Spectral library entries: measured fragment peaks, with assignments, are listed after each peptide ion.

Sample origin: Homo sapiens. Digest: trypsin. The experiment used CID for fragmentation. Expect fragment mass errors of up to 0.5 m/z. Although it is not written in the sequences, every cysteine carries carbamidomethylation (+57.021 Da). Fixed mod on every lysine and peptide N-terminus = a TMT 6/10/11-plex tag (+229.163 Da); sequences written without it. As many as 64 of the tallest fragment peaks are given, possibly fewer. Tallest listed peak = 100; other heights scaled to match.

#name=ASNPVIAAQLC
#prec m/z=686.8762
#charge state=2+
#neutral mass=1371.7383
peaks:
230.17 / 2 | 271.21 / 2 | 292.24 / 12 [y2] | 301.23 / 3 [b1]
338.18 / 8 | 376.32 / 2 | 384.30 / 3 | 402.21 / 4 [y3-18]
403.20 / 2 | 406.39 / 4 | 414.33 / 2 | 420.25 / 8 [y3]
434.95 / 6 | 441.89 / 16 | 467.26 / 3 | 477.44 / 31
491.27 / 9 [y4] | 502.34 / 4 [b3] | 518.37 / 3 | 541.41 / 15
545.56 / 3 | 551.35 / 3 | 562.22 / 16 [y5] | 563.26 / 3 [y5 isotope]
574.25 / 2 | 596.33 / 2 | 597.98 / 100 | 599.91 / 2
608.15 / 2 | 615.34 / 2 | 651.89 / 2 | 655.13 / 2
664.40 / 5 | 665.68 / 7 | 669.19 / 3 | 670.46 / 3 [a5]
675.20 / 8 [y6] | 676.18 / 3 [y6 isotope] | 677.98 / 10 [prec-18^2] | 698.37 / 10 [b5]
709.27 / 2 | 777.40 / 3 | 811.44 / 26 [b6] | 812.50 / 5 [b6 isotope]
822.59 / 2 | 854.76 / 11 | 871.39 / 3 [y8] | 882.47 / 13 [b7]
883.56 / 4 [b7 isotope] | 906.57 / 5 | 953.52 / 16 [b8] | 954.55 / 5 [b8 isotope]
959.50 / 4 | 1035.78 / 11 | 1043.49 / 2 | 1044.43 / 2
1072.61 / 3 [y10] | 1081.95 / 24 | 1194.68 / 3 [b10] | 1195.82 / 2 [b10 isotope]
1198.88 / 2 | 1215.64 / 3 | 1216.66 / 2 | 1218.59 / 3
Confidence: 0.99

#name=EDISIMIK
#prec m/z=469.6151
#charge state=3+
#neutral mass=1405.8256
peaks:
217.08 / 3 | 218.25 / 1 | 245.09 / 14 [y2^2] | 245.88 / 2
301.69 / 2 | 310.81 / 29 [y3^2] | 328.75 / 1 | 337.63 / 1
367.37 / 7 [y4^2] | 375.26 / 3 | 376.28 / 100 [y1] | 377.25 / 14 [y1 isotope]
378.30 / 2 | 380.21 / 1 | 385.36 / 31 [b5-18^2] | 393.49 / 1
394.32 / 14 [b5^2] | 403.39 / 1 | 424.92 / 2 | 445.12 / 2
446.15 / 1 | 446.99 / 2 | 447.89 / 2 | 450.70 / 2 [b6-18^2]
451.41 / 2 | 452.23 / 1 | 457.88 / 3 | 459.95 / 95 [b6^2]
463.58 / 1 | 464.28 / 1 | 488.35 / 2 | 489.35 / 66 [y2]
490.38 / 13 [y2 isotope] | 494.78 / 1 | 502.32 / 2 | 515.51 / 5
516.50 / 84 [b7^2] | 517.75 / 1 | 523.58 / 1 | 573.10 / 1
587.20 / 2 | 592.36 / 2 | 602.44 / 2 | 620.41 / 23 [y3]
621.38 / 7 [y3 isotope] | 640.89 / 1 | 653.14 / 3 | 656.28 / 11 [b4-18]
657.39 / 3 [b4-18 isotope] | 674.28 / 9 [b4] | 675.28 / 3 [b4 isotope] | 702.72 / 1
786.33 / 1 | 787.45 / 44 [b5] | 788.51 / 18 [b5 isotope] | 917.00 / 2
918.38 / 20 [b6] | 919.49 / 9 [b6 isotope]
Confidence: 0.99

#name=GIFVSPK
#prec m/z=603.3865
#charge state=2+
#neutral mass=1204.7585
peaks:
230.11 / 35 | 258.99 / 9 | 287.14 / 35 [b1] | 372.20 / 27 [a2]
376.19 / 52 [y1] | 377.00 / 11 [y1 isotope] | 400.28 / 52 [b2] | 422.87 / 13
433.23 / 10 | 452.01 / 11 | 473.28 / 100 [y2] | 489.08 / 18
490.29 / 11 | 519.25 / 11 [a3] | 529.94 / 11 | 543.07 / 18
543.91 / 24 | 544.84 / 11 | 547.20 / 54 [b3] | 559.31 / 11
560.33 / 74 [y3] | 561.25 / 11 [y3 isotope] | 573.09 / 10 | 578.78 / 13
579.82 / 11 | 586.37 / 25 | 587.25 / 34 | 589.22 / 10
591.65 / 81 | 592.70 / 11 | 594.31 / 42 [prec-18^2] | 595.03 / 13
597.07 / 11 | 597.81 / 19 | 618.41 / 22 [a4] | 635.26 / 11
636.32 / 10 | 646.32 / 60 [b4] | 647.30 / 15 [b4 isotope] | 649.54 / 10
650.25 / 14 | 652.56 / 11 | 659.40 / 52 [y4] | 660.35 / 22 [y4 isotope]
692.20 / 17 | 705.15 / 10 | 715.14 / 10 | 716.49 / 12
733.37 / 67 [b5] | 734.39 / 10 [b5 isotope] | 766.88 / 12 | 767.73 / 11
806.40 / 95 [y5] | 807.41 / 13 [y5 isotope] | 826.17 / 11 | 827.04 / 15
830.10 / 10 | 919.30 / 13 | 976.72 / 38 | 1048.30 / 83
1049.59 / 27 | 1050.46 / 26 | 1051.12 / 19 | 1051.87 / 25
Confidence: 0.99

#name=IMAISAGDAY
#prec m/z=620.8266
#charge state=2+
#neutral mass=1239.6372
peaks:
244.00 / 1 | 253.05 / 2 [y2] | 315.33 / 2 | 331.06 / 6
376.37 / 2 | 399.94 / 9 | 402.21 / 12 | 403.00 / 2
407.11 / 3 [y4-18] | 408.92 / 8 | 425.25 / 2 [y4] | 433.35 / 1
437.36 / 9 | 473.99 / 2 | 475.03 / 1 | 477.09 / 2
478.21 / 2 | 485.82 / 4 | 495.00 / 20 | 496.36 / 5 [y5]
515.11 / 1 | 521.25 / 4 | 528.86 / 3 | 530.34 / 100
531.55 / 2 | 545.24 / 3 [b3] | 565.06 / 5 [y6-18] | 576.11 / 1
583.25 / 14 [y6] | 584.37 / 2 [y6 isotope] | 588.01 / 6 | 589.02 / 2
599.36 / 2 | 602.75 / 2 | 604.18 / 2 | 606.89 / 2
609.50 / 3 | 610.62 / 1 | 611.97 / 16 [prec-18^2] | 643.50 / 3
657.43 / 1 | 658.33 / 36 [b4] | 659.45 / 8 [b4 isotope] | 686.98 / 1
692.86 / 2 | 743.57 / 2 | 745.43 / 9 [b5] | 746.51 / 3 [b5 isotope]
798.36 / 1 | 816.80 / 12 | 873.37 / 1 | 914.10 / 1
988.47 / 10 [b8] | 989.54 / 4 [b8 isotope] | 1059.52 / 3 [b9]
Confidence: 0.99

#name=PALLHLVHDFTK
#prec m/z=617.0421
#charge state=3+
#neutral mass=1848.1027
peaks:
210.17 / 10 | 230.16 / 7 [y2-18^2] | 253.16 / 14 | 376.30 / 39 [y1]
381.47 / 79 [b5^2] | 429.92 / 13 | 437.83 / 57 [b6^2] | 438.77 / 100 [y5^2]
473.33 / 20 | 475.26 / 14 | 477.28 / 23 [y2] | 478.16 / 11
487.19 / 15 [b7^2] | 487.94 / 38 | 488.84 / 11 | 503.04 / 9
511.25 / 11 [b3] | 517.54 / 9 | 542.13 / 28 | 545.06 / 15 [y7^2]
555.95 / 48 [b8^2] | 560.43 / 19 | 582.02 / 8 | 584.29 / 10
585.45 / 11 | 591.18 / 14 | 595.78 / 8 | 596.73 / 9
598.48 / 10 | 600.80 / 28 | 601.64 / 13 | 603.91 / 8
605.41 / 7 | 606.15 / 12 | 607.42 / 8 | 608.26 / 27
608.87 / 24 | 611.26 / 32 [prec-18^3] | 624.35 / 65 [y3 or b4] | 625.30 / 24
664.58 / 9 | 668.98 / 8 | 687.12 / 29 [b10^2] | 697.48 / 10
704.52 / 9 | 728.88 / 14 | 731.41 / 9 | 737.64 / 11 [b11^2]
739.38 / 56 [y4] | 740.42 / 41 | 755.22 / 8 | 761.46 / 20 [b5]
762.36 / 20 | 810.45 / 9 | 846.41 / 9 | 847.79 / 26
874.47 / 18 [b6] | 876.19 / 65 | 877.44 / 16 | 973.63 / 40 [b7]
974.68 / 37 | 975.67 / 11 | 996.57 / 19 | 997.59 / 8
Confidence: 0.99